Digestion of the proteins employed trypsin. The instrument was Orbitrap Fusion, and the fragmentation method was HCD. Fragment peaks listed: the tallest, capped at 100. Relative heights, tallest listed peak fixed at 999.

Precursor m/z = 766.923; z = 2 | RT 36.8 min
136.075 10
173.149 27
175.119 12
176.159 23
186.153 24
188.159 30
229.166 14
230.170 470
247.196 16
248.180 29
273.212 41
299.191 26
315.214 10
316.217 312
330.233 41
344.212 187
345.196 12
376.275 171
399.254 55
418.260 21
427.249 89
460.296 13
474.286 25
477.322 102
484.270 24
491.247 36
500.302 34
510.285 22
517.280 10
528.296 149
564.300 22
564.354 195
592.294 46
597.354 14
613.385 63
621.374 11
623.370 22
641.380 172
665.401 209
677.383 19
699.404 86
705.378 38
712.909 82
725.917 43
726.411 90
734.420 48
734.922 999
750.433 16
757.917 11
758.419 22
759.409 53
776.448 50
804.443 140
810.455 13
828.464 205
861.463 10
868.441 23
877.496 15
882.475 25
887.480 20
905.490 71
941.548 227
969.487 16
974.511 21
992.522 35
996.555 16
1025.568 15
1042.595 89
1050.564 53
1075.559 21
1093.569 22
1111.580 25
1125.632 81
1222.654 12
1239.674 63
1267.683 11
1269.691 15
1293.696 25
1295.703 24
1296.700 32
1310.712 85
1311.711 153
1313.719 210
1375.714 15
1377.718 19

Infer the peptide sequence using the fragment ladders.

Converting the precursor at m/z 766.923 (2+) to neutral mass gives 1531.831 Da.

y ladder, starting at 19.018 for water plus a proton, read from the C-terminus:
y1 376.275: +357.257 = K(+229.16)
y2 477.322: +101.047 = T
y3 564.354: +87.032 = S
y4 665.401: +101.047 = T
y5 828.464: +163.063 = Y
y6 941.548: +113.084 = L/I
y7 1042.595: +101.047 = T
From the last y ion to the whole peptide (MH+): 490.24 = maybe M(+15.99) + N, after taking off the terminal +229.16; order not shown

The b series is read from the N-terminus and starts from a proton (1.007):
b1 344.212: +343.205 = N with the terminal +229.16
b2 491.247: +147.035 = M(+15.99)
b3 592.294: +101.047 = T
b4 705.378: +113.084 = L/I
b5 868.441: +163.063 = Y
b6 969.487: +101.046 = T
The whole peptide (MH+ - H2O) lies 545.34 above the last b ion, matching an unresolved gap

This spectrum was matched to [TMT6plex]-NM[Oxidation]TLYTSTK[TMT6plex], which has a computed mass of 1531.832 Da. Telling L from I takes more than these masses.

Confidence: near certain, 99%
What each peak is:
ion	m/z
Imm-Y	136.075
intact tag	230.170
a1	316.217
b1	344.212
y1	376.275
b2-CH4SO	427.249
y2-NH3	460.296
y2	477.322
b2	491.247
b3-CH4SO	528.296
a3	564.300
y3	564.354
b3	592.294
b4-CH4SO	641.380
y4	665.401
a4	677.383
b4	705.378
prec-CH4SO++	734.922
prec-H2O++	757.917
b5-CH4SO	804.443
y5-H2O	810.455
y5	828.464
b5	868.441
b6-CH4SO	905.490
y6	941.548
b6	969.487
b7-CH4SO	992.522
y7-NH3	1025.568
y7	1042.595
b8-CH4SO	1093.569
y8-CH4SO	1125.632